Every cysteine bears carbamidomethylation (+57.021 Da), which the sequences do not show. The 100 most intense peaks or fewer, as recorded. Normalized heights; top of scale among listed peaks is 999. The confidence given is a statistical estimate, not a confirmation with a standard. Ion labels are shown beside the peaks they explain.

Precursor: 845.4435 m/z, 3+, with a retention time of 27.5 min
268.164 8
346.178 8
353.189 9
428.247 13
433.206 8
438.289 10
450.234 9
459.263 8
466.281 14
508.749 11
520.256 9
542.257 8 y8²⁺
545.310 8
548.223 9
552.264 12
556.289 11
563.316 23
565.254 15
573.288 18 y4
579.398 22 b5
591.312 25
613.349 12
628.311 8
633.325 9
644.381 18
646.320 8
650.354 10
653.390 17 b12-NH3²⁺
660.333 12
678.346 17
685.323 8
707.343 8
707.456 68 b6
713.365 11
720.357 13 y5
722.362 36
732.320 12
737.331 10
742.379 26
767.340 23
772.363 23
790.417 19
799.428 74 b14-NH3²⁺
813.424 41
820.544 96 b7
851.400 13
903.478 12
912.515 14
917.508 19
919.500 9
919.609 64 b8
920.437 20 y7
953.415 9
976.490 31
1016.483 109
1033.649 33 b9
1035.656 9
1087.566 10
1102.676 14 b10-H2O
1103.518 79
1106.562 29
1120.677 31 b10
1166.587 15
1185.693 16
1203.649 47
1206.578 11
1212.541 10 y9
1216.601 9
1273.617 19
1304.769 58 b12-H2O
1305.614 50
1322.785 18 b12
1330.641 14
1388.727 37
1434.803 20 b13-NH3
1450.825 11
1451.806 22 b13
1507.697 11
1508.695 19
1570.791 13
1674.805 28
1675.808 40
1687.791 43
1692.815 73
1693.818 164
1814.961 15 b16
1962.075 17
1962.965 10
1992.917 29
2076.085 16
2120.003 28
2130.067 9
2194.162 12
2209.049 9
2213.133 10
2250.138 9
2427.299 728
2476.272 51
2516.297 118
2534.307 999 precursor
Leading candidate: RPLVLQLVNSTTEYAEFLH(+15.99)CK
Probability correct: 0.70
Could also be: none in contention

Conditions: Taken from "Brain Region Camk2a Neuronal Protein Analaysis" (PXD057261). The sample was taken from Mus musculus. Brain tissue sonicated in urea/SDS lysis buffer, lipid and nucleic acid removal, pre-clearing, enrichment of azide-labelled proteins on DBCO agarose beads, digestion, desalting; nanoElute C18 25 cm, 32 min gradient, timsTOF Pro DDA-PASEF. Recorded for this sample: extract: BONCAT-labelled protein enrichment (DBCO beads). Protease: trypsin. Instrument = timsTOF Pro.